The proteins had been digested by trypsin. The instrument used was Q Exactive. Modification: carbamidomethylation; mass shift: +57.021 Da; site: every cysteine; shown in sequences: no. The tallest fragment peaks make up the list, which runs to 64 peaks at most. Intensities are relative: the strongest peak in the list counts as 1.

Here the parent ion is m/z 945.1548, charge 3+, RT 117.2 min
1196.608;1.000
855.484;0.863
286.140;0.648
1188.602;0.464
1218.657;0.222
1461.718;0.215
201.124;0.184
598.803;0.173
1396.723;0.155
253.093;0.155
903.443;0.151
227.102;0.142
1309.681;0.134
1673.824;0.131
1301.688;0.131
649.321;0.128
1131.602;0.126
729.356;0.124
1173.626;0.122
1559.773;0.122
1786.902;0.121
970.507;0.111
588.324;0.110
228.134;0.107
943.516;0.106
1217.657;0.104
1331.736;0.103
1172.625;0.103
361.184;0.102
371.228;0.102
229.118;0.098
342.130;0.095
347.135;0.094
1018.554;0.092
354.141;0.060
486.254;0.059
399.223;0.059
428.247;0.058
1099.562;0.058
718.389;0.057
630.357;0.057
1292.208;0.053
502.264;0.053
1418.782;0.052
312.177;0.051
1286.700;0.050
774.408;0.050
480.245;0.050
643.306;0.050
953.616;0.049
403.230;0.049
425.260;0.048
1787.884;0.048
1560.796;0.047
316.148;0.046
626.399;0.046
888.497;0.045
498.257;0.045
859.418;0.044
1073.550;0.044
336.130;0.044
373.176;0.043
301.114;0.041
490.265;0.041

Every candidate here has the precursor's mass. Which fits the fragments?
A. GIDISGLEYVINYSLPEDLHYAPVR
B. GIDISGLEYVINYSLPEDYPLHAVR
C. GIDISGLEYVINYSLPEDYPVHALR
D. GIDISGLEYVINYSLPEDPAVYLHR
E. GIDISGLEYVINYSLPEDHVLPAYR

Best fit: D
Matching b and y ions: 14 for A, 14 for B, 14 for C, 17 for D and 14 for E.

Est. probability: 99%
Identified fragments: [(201.12, "int IS"), (227.10, "int PE"), (228.13, "int IN"), (229.12, "int ID"), (286.14, "b3"), (312.18, "y2"), (316.15, "int DIS"), (342.13, "int PED"), (371.23, "a4"), (399.22, "b4"), (425.26, "y3"), (428.25, "y7 2+"), (486.25, "b5"), (490.27, "int YVIN"), (588.32, "y4"), (598.80, "y10 2+"), (855.48, "y7"), (970.51, "y8"), (1099.56, "y9"), (1196.61, "y10"), (1309.68, "y11"), (1396.72, "y12"), (1559.77, "y13"), (1673.82, "y14"), (1786.90, "y15")]